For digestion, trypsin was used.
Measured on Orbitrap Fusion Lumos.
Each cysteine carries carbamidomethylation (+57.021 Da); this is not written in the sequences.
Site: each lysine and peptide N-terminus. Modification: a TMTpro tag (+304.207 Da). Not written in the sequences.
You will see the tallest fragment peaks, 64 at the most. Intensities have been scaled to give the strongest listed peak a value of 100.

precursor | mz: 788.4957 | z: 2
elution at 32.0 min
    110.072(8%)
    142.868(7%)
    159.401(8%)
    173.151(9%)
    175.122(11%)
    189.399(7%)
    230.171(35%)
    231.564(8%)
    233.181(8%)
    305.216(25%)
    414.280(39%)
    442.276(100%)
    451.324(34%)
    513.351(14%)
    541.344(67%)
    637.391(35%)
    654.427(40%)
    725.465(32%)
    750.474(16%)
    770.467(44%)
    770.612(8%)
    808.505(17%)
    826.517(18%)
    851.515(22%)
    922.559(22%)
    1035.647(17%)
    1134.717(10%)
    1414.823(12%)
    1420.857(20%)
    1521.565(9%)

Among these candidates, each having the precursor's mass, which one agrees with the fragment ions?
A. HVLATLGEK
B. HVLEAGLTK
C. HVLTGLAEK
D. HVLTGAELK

(A)
The b and y ions that match come to 12 for A, 7 for B, 7 for C and 7 for D.

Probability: 99%
Assigned peaks:
- 110.072: immonium H
- 305.216: cleaved tag
- 414.280: a_1
- 442.276: b_1
- 451.324: y_1
- 513.351: a_2
- 541.344: b_2
- 637.391: y_3
- 654.427: b_3
- 725.465: b_4
- 750.474: y_4
- 808.505: b_5-H2O
- 826.517: b_5
- 851.515: y_5
- 922.559: y_6
- 1035.647: y_7
- 1134.717: y_8